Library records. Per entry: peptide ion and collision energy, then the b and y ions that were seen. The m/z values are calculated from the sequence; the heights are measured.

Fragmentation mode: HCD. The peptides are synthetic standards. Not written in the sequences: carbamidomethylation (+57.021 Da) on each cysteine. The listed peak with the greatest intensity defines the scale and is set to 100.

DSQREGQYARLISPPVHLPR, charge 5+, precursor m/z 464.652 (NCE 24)
175.119; 1.9 y(1)
203.066; 18.5 b(2)
244.117; 3.7 b(4)^2+
261.661; 18.5 y(4)^2+
272.172; 9.3 y(2)
308.638; 1.9 b(5)^2+
337.149; 3.7 b(6)^2+
359.722; 3.7 y(6)^2+
385.256; 13.0 y(3)
401.178; 3.7 b(7)^2+
408.248; 20.4 y(7)^2+
451.764; 11.1 y(8)^2+
452.614; 25.9 y(12)^3+
487.226; 1.9 b(4)
506.968; 100.0 y(13)^3+
522.315; 20.4 y(4)
549.654; 13.0 y(14)^3+
568.662; 13.0 y(15)^3+
611.676; 5.6 y(16)^3+
616.269; 1.9 b(5)
621.383; 3.7 y(5)
652.821; 3.7 b(11)^2+
673.290; 3.7 b(6)
718.436; 5.6 y(6)
752.879; 1.9 b(13)^2+
801.349; 1.9 b(7)

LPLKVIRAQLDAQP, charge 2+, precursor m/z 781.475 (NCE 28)
116.071; 5.0 y(1)
211.144; 5.0 b(2)
244.129; 2.0 y(2)
324.228; 3.0 b(3)
452.323; 3.0 b(4)
510.340; 1.0 b(9)^2+
551.392; 4.0 b(5)
566.882; 3.0 b(10)^2+
624.395; 10.0 b(11)^2+
659.914; 11.0 b(12)^2+
664.476; 2.0 b(6)
723.943; 100.0 b(13)^2+
724.933; 4.0 y(13)^2+
820.577; 2.0 b(7)
898.474; 2.0 y(8)
1011.558; 3.0 y(9)
1019.672; 2.0 b(9)
1110.627; 4.0 y(10)
1132.756; 2.0 b(10)
1238.722; 2.0 y(11)
1247.783; 3.0 b(11)
1318.821; 6.0 b(12)
1446.879; 3.0 b(13)

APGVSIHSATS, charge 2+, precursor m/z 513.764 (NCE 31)
106.050; 3.0 y(1)
169.097; 23.0 b(2)
207.098; 15.0 y(2)
226.119; 15.0 b(3)
325.187; 11.0 b(4)
331.685; 3.0 b(7)^2+
375.201; 18.0 b(8)^2+
401.209; 2.0 y(8)^2+
410.719; 8.0 b(9)^2+
412.219; 13.0 b(5)
461.243; 9.0 b(10)^2+
478.246; 100.0 y(10)^2+
502.226; 12.0 y(5)
525.303; 1.0 b(6)
615.310; 4.0 y(6)
662.362; 4.0 b(7)
702.342; 18.0 y(7)
749.394; 6.0 b(8)
801.410; 5.0 y(8)
820.431; 6.0 b(9)
858.432; 30.0 y(9)
955.484; 4.0 y(10)

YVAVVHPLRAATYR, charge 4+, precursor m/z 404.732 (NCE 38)
175.119; 33.0 y(1)
263.139; 5.0 b(2)
316.519; 2.0 y(8)^3+
334.176; 3.0 b(3)
338.182; 4.0 y(2)
362.205; 10.0 y(9)^3+
369.206; 4.0 y(6)^2+
425.748; 6.0 y(7)^2+
433.245; 2.0 b(4)
439.230; 1.0 y(3)
474.275; 100.0 y(8)^2+
510.267; 3.0 y(4)
542.804; 42.0 y(9)^2+
581.304; 14.0 y(5)
592.338; 36.0 y(10)^2+
641.873; 12.0 y(11)^2+
677.391; 12.0 y(12)^2+
737.405; 1.0 y(6)
850.489; 1.0 y(7)
947.542; 3.0 y(8)

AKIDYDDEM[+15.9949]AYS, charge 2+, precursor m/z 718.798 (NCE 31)
106.050; 6.0 y(1)
200.139; 32.0 b(2)
269.113; 68.0 y(2)
313.223; 15.0 b(3)
340.150; 3.0 y(3)
411.187; 1.0 b(7)^2+
428.250; 21.0 b(4)
475.709; 10.0 b(8)^2+
487.186; 3.0 y(4)
549.226; 31.0 b(9)^2+
584.745; 6.0 b(10)^2+
591.314; 20.0 b(5)
706.341; 22.0 b(6)
821.368; 33.0 b(7)
950.410; 60.0 b(8)
1097.446; 44.0 b(9)
1168.483; 100.0 b(10)
1331.546; 1.0 b(11)

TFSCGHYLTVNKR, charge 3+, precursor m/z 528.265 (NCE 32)
175.119; 12.0 y(1)
249.123; 11.0 b(2)
303.214; 1.0 y(2)
309.190; 1.0 y(5)^2+
417.257; 6.0 y(3)
515.793; 9.0 y(8)^2+
516.325; 7.0 y(4)
544.304; 11.0 y(9)^2+
617.373; 16.0 y(5)
624.319; 14.0 y(10)^2+
667.835; 100.0 y(11)^2+
730.457; 18.0 y(6)
741.370; 15.0 y(12)^2+
893.520; 18.0 y(7)
1030.579; 2.0 y(8)
1087.601; 4.0 y(9)

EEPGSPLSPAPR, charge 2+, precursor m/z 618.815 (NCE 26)
259.092; 5.0 b(2)
369.219; 4.0 y(7)^2+
412.735; 2.0 y(8)^2+
440.262; 5.0 y(4)
489.772; 100.0 y(10)^2+
500.199; 3.0 b(5)
527.294; 5.0 y(5)
737.430; 21.0 y(7)
824.462; 2.0 y(8)
881.484; 3.0 y(9)
978.537; 10.0 y(10)

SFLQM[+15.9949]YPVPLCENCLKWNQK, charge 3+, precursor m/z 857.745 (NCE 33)
147.113; 6.0 y(1)
235.108; 38.0 b(2)
275.171; 5.0 y(2)
348.192; 10.0 b(3)
389.214; 11.0 y(3)
476.250; 5.0 b(4)
575.294; 19.0 y(4)
623.286; 6.0 b(5)
690.313; 15.0 y(10)^2+
703.389; 12.0 y(5)
746.855; 4.0 y(11)^2+
795.382; 100.0 y(12)^2+
816.473; 3.0 y(6)
844.916; 7.0 y(13)^2+
893.442; 24.0 y(14)^2+
974.974; 16.0 y(15)^2+
976.503; 3.0 y(7)
1048.492; 2.0 y(16)^2+
1090.546; 10.0 y(8)
1219.589; 6.0 y(9)
1379.620; 7.0 y(10)
1589.756; 15.0 y(12)

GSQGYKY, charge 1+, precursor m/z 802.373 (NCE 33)
145.061; 4.0 b(2)
273.119; 15.0 b(3)
310.176; 100.0 y(2)
330.141; 67.0 b(4)
473.239; 16.0 y(3)
493.204; 23.0 b(5)
530.261; 26.0 y(4)
658.320; 7.0 y(5)
745.352; 5.0 y(6)

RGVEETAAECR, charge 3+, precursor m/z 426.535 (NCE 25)
175.119; 3.0 y(1)
232.600; 1.0 y(3)^2+
268.118; 11.0 y(4)^2+
286.145; 2.0 b(5)^2+
303.637; 6.0 y(5)^2+
313.198; 8.0 b(3)
335.150; 17.0 y(2)
336.669; 6.0 b(6)^2+
354.161; 4.0 y(6)^2+
372.188; 2.0 b(7)^2+
442.241; 22.0 b(4)
464.192; 45.0 y(3)
535.229; 100.0 y(4)
571.283; 42.0 b(5)
606.266; 40.0 y(5)
672.331; 32.0 b(6)
707.314; 9.0 y(6)
743.368; 19.0 b(7)
814.405; 3.0 b(8)

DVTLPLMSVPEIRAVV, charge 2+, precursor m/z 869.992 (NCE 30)
215.103; 17.0 b(2)
316.150; 74.0 b(3)
429.234; 13.0 b(4)
444.293; 8.0 y(4)
526.287; 4.0 b(5)
557.377; 9.0 y(5)
639.371; 5.0 b(6)
655.879; 29.0 y(12)^2+
686.420; 2.0 y(6)
712.421; 10.0 y(13)^2+
770.412; 4.0 b(7)
783.472; 100.0 y(7)
857.444; 2.0 b(8)
882.541; 16.0 y(8)
969.573; 41.0 y(9)
1100.613; 21.0 y(10)
1213.697; 6.0 y(11)
1310.750; 85.0 y(12)
1423.834; 1.0 y(13)